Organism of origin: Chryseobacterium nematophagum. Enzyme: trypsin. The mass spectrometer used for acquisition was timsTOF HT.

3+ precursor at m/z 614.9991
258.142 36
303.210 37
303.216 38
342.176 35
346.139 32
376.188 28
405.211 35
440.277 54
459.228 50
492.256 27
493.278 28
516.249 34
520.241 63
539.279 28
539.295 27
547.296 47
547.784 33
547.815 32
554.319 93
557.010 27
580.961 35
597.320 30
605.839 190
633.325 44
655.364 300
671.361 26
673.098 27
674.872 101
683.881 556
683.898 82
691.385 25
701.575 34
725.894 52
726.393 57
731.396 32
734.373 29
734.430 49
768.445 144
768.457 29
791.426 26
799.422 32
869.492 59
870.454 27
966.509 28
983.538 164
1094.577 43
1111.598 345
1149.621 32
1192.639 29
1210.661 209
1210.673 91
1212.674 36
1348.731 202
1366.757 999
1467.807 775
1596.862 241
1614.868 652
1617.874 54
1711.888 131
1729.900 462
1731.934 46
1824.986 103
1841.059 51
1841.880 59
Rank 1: LDFTGVVQNTITNHKR
Confidence: near certain
Modifications: none; Formula: C80H131N25O25; Mass error: +0.4 ppm; Matched intensity: 84%; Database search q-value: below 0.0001; Species: Chryseobacterium nematophagum; Precursor neutral mass: 1841.975 Da; Order not shown by the fragments: G5-V6, K15-R16
Fragment matches: y2 at 303.216, int. VQN at 342.176, b3 at 376.188, int. FTGV at 405.211, y3 at 440.277, b4-H2O at 459.228, b5-H2O at 516.249, y9-H2O++ at 547.296, y9-NH3++ at 547.784, y4 at 554.319, y10-NH3++ at 597.320, y10++ at 605.839, b6 at 633.325, y5 at 655.364, y12-H2O++ at 674.872, y12++ at 683.881, y13-NH3++ at 725.894, y13-NH3++ isotope at 726.393, y6 at 768.445, y14-NH3++ at 799.422, y7 at 869.492, y8-NH3 at 966.509, y8 at 983.538, y9-NH3 at 1094.577, y9 at 1111.598, y10-H2O at 1192.639, y10 at 1210.661, y12-H2O at 1348.731, y12 at 1366.757, y13 at 1467.807, y14-H2O at 1596.862, y14 at 1614.868, y15-H2O at 1711.888, y15 at 1729.900